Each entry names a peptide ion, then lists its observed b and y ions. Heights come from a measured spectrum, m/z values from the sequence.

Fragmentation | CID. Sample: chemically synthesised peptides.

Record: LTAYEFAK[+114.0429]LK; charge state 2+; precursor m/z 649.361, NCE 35
215.139:80 (b2);
260.197:140 (y2);
286.176:30 (b3);
425.245:10 (y6++);
449.239:80 (b4);
502.335:480 (y3);
506.777:120 (y7++);
542.295:630 (y8++);
573.372:550 (y4);
578.282:160 (b5);
592.819:420 (y9++);
720.440:1000 (y5);
725.350:90 (b6);
796.388:110 (b7);
849.483:880 (y6);
1012.546:520 (y7);
1038.526:220 (b8);
1083.583:590 (y8);
1151.609:220 (b9);
1184.631:40 (y9)

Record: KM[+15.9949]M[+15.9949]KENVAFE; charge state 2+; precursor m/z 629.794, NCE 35
276.138:100 (b2);
295.129:350 (y2);
366.166:50 (y3);
423.173:50 (b3);
447.215:100 (b7++);
465.234:100 (y4);
482.733:400 (b8++);
492.229:100 (y8++);
551.268:100 (b4);
556.267:1000 (b9++);
565.746:400 (y9++);
579.277:50 (y5);
680.311:50 (b5);
794.354:100 (b6);
836.415:150 (y7);
893.422:300 (b7);
964.459:350 (b8);
983.450:100 (y8);
1111.527:50 (b9);
1130.486:200 (y9)

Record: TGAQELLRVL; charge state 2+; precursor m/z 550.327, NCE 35
230.114:40 (b3);
231.170:120 (y2);
358.172:60 (b4);
387.271:390 (y3);
435.774:890 (y7++);
471.293:290 (y8++);
484.780:1000 (b9++);
487.215:70 (b5);
499.803:40 (y9++);
500.355:300 (y4);
600.299:100 (b6);
613.440:200 (y5);
713.383:150 (b7);
742.482:240 (y6);
869.484:400 (b8);
870.541:220 (y7);
941.578:20 (y8);
968.552:60 (b9)

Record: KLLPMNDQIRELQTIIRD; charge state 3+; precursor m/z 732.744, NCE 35
355.270:30 (b3);
617.362:10 (y5);
692.899:60 (y11++);
807.434:20 (y13++);
812.433:20 (b7);
872.954:30 (y14++);
921.481:1000 (y15++);
978.023:380 (y16++);
1034.565:290 (y17++)

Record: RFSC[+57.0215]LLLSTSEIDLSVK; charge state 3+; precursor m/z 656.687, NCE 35
246.181:118 (y2);
333.213:294 (y3);
389.207:118 (b6++);
445.749:235 (b7++);
446.297:353 (y4);
489.266:177 (b8++);
496.269:59 (y9++);
539.789:235 (b9++);
551.240:118 (b4);
561.324:412 (y5);
583.305:177 (b10++);
596.327:177 (y11++);
647.827:1000 (b11++);
664.324:59 (b5);
674.408:706 (y6);
704.369:412 (b12++);
761.882:294 (b13++);
777.408:235 (b6);
803.451:471 (y7);
818.424:765 (b14++);
861.940:294 (b15++);
890.492:647 (b7);
911.474:118 (b16++);
977.524:59 (b8);
991.531:177 (y9);
1078.571:235 (b9)

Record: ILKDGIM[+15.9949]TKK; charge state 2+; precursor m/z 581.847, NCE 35
227.175:82 (b2);
355.270:41 (b3);
376.255:41 (y3);
404.715:20 (y7++);
468.763:1000 (y8++);
470.297:286 (b4);
508.794:41 (b9++);
523.291:82 (y4);
525.305:428 (y9++);
636.375:20 (y5);
640.403:61 (b6);
693.396:408 (y6);
787.438:41 (b7);
808.423:612 (y7);
888.486:41 (b8);
936.518:388 (y8);
1016.581:184 (b9)

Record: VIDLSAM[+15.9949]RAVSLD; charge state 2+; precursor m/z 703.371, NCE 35
213.160:20 (b2);
247.129:60 (y2);
328.187:40 (b3);
334.161:240 (y3);
433.229:80 (y4);
441.271:40 (b4);
483.240:20 (y9++);
487.260:90 (b9++);
504.266:30 (y5);
528.303:60 (b5);
536.795:100 (b10++);
539.782:40 (y10++);
580.311:380 (b11++);
597.295:70 (y11++);
599.340:60 (b6);
636.853:590 (b12++);
653.837:40 (y12++);
660.367:110 (y6);
746.375:40 (b7);
807.403:90 (y7);
878.440:80 (y8);
902.476:60 (b8);
965.472:110 (y9);
973.514:170 (b9);
1072.582:1000 (b10);
1078.556:50 (y10);
1159.614:240 (b11);
1193.583:80 (y11)